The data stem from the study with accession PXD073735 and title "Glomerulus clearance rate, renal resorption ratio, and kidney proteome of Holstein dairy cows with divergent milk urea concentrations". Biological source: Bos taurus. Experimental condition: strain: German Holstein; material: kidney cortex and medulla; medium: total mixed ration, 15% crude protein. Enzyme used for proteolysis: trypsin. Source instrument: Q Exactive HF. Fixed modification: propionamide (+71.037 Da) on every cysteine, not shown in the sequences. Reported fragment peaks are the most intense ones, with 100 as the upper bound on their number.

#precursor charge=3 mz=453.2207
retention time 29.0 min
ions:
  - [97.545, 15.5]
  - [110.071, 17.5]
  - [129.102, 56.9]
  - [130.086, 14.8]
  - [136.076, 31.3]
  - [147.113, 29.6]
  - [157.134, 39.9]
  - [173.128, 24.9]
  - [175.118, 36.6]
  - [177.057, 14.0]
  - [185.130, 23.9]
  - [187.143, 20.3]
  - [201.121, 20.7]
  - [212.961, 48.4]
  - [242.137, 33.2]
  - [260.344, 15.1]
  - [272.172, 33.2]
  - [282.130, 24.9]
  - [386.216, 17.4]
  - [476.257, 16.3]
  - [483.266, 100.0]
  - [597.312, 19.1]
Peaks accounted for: 173.128: a2, 175.118: y1, 201.121: b2, 242.137: y4^2+, 272.172: y2, 386.216: y3, 483.266: y4, 597.312: y5
Likeliest peptide: ISELSGCNPNPR (0.99)
Monoisotopic mass: 1356.6456 Da | Bonds covered: 6 of 11 | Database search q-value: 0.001 | Stretches of unproven order: I1-S2, E3-C7